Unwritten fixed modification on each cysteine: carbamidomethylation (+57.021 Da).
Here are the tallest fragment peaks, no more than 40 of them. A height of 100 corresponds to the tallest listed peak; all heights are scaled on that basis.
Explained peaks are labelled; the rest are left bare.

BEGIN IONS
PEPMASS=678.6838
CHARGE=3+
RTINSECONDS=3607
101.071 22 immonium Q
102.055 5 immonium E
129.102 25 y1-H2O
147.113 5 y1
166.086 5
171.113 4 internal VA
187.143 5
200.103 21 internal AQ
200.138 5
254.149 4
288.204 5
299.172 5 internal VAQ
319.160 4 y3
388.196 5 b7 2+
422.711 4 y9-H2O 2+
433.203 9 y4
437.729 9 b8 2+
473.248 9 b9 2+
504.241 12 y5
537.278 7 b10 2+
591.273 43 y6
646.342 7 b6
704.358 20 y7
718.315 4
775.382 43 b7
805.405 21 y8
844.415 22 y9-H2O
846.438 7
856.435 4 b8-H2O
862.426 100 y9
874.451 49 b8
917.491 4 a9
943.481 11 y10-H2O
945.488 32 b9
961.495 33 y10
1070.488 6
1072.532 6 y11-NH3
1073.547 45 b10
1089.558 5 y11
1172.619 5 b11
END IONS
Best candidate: KISTSEEVAQVGTISANGDK (confidence 99%)
Modifications: none; Calculated monoisotopic mass: 2033.0277 Da; Mass error: +0.9 ppm; Bond coverage: 13 of 19; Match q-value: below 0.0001; Measured neutral mass: 2033.030 Da; Residues whose order the peaks leave open: K1-E6, G18-D19

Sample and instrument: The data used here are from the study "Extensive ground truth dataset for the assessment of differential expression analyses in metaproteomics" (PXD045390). Protein digestion was performed with trypsin. Recorded with HCD fragmentation (instrument: Orbitrap Exploris 480).